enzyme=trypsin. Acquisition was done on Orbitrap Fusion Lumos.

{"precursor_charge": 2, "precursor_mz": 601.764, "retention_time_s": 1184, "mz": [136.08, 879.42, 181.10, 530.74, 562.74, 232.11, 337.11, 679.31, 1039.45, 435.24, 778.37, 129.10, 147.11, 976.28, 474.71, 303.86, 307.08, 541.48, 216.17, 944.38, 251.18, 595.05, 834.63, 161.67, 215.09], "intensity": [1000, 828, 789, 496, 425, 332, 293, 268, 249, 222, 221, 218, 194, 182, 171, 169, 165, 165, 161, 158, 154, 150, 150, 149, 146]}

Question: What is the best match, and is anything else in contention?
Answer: YC[Carbamidomethyl]TVDEC[Carbamidomethyl]KK (99%)

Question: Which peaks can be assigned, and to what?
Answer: 129.10 = y1-H2O, 136.08 = immonium Y, 147.11 = y1, 435.24 = y3, 679.31 = y5, 778.37 = y6, 879.42 = y7, 1039.45 = y8

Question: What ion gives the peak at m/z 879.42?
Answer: mz=879.42; ion=y7; description=the last 7 residues (TVDECKK), charge 1+

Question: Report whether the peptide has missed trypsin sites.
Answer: Yes: after K8 (1 in all).